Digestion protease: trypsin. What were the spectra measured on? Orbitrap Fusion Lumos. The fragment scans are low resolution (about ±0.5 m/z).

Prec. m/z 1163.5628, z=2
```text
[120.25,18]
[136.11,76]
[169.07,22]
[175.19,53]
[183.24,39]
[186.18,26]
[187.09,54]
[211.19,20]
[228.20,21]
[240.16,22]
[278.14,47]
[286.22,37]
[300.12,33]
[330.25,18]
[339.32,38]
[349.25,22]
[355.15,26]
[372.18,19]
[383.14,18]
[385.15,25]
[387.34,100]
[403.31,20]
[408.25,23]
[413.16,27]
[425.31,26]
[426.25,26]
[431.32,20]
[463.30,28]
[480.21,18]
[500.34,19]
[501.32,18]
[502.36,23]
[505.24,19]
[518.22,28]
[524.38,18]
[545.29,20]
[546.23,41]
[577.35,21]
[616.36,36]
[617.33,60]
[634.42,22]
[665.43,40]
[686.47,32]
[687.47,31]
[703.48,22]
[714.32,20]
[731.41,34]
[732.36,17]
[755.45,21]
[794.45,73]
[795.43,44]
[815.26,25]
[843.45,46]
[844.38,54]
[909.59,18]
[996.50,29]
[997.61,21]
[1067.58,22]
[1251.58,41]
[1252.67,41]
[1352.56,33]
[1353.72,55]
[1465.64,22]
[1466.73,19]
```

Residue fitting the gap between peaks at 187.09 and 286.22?
Spacing 99.13 -> valine (V), residue mass 99.07.

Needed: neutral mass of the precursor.
Multiplying (m/z − 1.00728) by 2 gives a neutral mass of 2325.111 Da.

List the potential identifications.
EGVYNANLLTSPASDEYDLVR
Certainty: 99%

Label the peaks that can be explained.
136.11: imm. Y, 169.07: b(2)-18, 175.19: y(1), 187.09: b(2), 286.22: b(3), 387.34: y(3), 431.32: b(4)-18, 502.36: y(4), 545.29: b(5)-18, 546.23: b(5)-17, 616.36: b(6)-18, 617.33: b(6)-17, 634.42: b(6), 665.43: y(5), 731.41: b(7)-17, 732.36: b(7)-17 isotope, 794.45: y(6), 795.43: y(6) isotope, 843.45: b(8)-18, 844.38: b(8)-17, 909.59: y(7), 996.50: y(8), 997.61: y(8) isotope, 1067.58: y(9), 1251.58: y(11), 1352.56: y(12), 1465.64: y(13), 1466.73: y(13) isotope

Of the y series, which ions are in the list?
y1, y3, y4, y5, y6, y7, y8, y9, y11, y12 and y13.

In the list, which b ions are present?
b2, b3 and b6.

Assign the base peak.
m/z 387.34 = y(3); the last 3 residues (LVR), charge 1+.